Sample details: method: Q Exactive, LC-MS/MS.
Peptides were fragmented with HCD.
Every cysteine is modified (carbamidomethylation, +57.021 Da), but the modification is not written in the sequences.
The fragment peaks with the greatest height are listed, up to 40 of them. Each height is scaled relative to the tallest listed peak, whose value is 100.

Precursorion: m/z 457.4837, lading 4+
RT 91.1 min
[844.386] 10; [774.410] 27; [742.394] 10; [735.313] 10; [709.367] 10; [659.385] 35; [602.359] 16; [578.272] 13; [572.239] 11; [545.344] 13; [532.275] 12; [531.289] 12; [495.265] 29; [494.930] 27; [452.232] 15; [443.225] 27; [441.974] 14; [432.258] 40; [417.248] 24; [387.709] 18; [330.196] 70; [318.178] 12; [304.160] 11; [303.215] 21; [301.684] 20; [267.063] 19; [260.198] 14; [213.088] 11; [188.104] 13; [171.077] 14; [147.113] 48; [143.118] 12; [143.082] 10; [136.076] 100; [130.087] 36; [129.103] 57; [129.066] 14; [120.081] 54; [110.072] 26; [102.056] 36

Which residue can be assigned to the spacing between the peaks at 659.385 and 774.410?
gap=115.025; residue=aspartate (D); residue mass=115.027

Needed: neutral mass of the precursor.
1825.906 Da, i.e. (m/z − 1.00728) × 4.

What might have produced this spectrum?
1. NTEFRYLEDGGLERK, 99%

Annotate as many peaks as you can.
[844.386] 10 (?); [774.410] 27 (y7); [742.394] 10 (?); [735.313] 10 (?); [709.367] 10 (?); [659.385] 35 (y6); [602.359] 16 (y5); [578.272] 13 (?); [572.239] 11 (?); [545.344] 13 (y4); [532.275] 12 (?); [531.289] 12 (?); [495.265] 29 (y12+++ isotope); [494.930] 27 (y12+++); [452.232] 15 (y8++); [443.225] 27 (y8-H2O++); [441.974] 14 (?); [432.258] 40 (y3); [417.248] 24 (?); [387.709] 18 (y7++); [330.196] 70 (y6++); [318.178] 12 (?); [304.160] 11 (?); [303.215] 21 (y2); [301.684] 20 (y5++); [267.063] 19 (?); [260.198] 14 (?); [213.088] 11 (?); [188.104] 13 (a2); [171.077] 14 (?); [147.113] 48 (y1); [143.118] 12 (?); [143.082] 10 (?); [136.076] 100 (imm. Y); [130.087] 36 (y1-NH3); [129.103] 57 (y1-H2O); [129.066] 14 (?); [120.081] 54 (imm. F); [110.072] 26 (?); [102.056] 36 (imm. E)

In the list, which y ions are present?
y1, y2, y3, y4, y5, y6, y7, y8 and y12.

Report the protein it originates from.
Epoxide hydrolase 1 (EPHX1, P07099), residues 334 to 348.

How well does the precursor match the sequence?
That is an error of +5.4 ppm, since the calculated m/z is 457.4812.

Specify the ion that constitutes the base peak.
You are looking at imm. Y at m/z 136.076, which corresponds to the immonium ion of tyrosine.